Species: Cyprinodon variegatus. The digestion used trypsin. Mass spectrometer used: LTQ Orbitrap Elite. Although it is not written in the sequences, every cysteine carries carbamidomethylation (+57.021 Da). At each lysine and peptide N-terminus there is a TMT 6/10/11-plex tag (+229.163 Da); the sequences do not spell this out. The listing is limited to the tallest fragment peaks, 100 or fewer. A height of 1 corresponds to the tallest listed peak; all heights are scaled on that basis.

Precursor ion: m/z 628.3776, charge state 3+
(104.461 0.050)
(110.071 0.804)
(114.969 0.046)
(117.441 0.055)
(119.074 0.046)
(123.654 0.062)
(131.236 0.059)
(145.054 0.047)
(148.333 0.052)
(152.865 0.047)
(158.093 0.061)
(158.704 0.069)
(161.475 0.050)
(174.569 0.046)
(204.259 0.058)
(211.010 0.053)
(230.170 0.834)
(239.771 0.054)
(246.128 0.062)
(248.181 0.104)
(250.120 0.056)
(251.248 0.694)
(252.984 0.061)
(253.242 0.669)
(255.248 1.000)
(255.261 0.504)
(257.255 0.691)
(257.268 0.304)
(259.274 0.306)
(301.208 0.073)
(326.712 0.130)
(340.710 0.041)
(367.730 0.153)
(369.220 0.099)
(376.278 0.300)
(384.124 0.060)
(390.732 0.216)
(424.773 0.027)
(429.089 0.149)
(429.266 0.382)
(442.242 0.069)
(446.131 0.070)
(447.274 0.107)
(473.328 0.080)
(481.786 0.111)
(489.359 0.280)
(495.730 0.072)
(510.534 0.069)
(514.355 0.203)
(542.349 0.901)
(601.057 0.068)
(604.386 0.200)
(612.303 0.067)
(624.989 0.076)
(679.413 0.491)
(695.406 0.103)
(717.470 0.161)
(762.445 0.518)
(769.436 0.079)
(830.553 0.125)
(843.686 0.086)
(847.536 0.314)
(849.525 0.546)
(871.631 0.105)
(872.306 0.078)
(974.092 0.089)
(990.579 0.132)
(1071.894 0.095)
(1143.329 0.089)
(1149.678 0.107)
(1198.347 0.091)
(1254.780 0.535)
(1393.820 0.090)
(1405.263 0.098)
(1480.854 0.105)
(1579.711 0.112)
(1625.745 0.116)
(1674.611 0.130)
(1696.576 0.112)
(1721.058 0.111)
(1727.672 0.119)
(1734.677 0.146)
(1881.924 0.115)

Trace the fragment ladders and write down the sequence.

The neutral mass is 1882.111 Da for the 3+ precursor at m/z 628.3776.

y ladder (C-terminus first), start = water + proton (19.018):
y1 376.278: +357.260 = K(+229.16)
y2 489.359: +113.081 = L/I
y3 604.386: +115.027 = D
y4 717.470: +113.084 = L/I
y5 830.553: +113.083 = L/I
y6 990.579: +160.026 = C(+57.02)
End of the y ladder to MH+: 892.54 = a gap, left open

The b series goes from the N-terminus, and its starting value is a proton (1.007):
b1 301.208: +300.201 = A with the terminal +229.16
b 429.266: +128.058 = a gap that could be Q, or A + G
b 542.349: +113.083 = L/I
b 679.413: +137.064 = H

Between the cleavages of b 679.413 and y 990.579, by the precursor mass: 214.13 = a gap that could be L/I + T

These steps get as far as A<gap 128.058>LH<gap 214.13>CLLDLK, leaving the gaps open. L = Leu or Ile.

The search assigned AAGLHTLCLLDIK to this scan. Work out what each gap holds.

128.058 = AG (calculated 128.059)
214.13 = TL (calculated 214.132)
Calculated mass 1882.112 Da; observed 1882.111 Da.

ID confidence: 99%
Annotation: 110.071 -> H immonium | 230.170 -> intact tag | 301.208 -> b1 | 376.278 -> y1 | 390.732 -> b6++ | 429.266 -> b3 | 447.274 -> b7++ | 489.359 -> y2 | 514.355 -> a4 | 542.349 -> b4 | 604.386 -> y3 | 679.413 -> b5 | 717.470 -> y4 | 762.445 -> b6-H2O | 830.553 -> y5 | 990.579 -> y6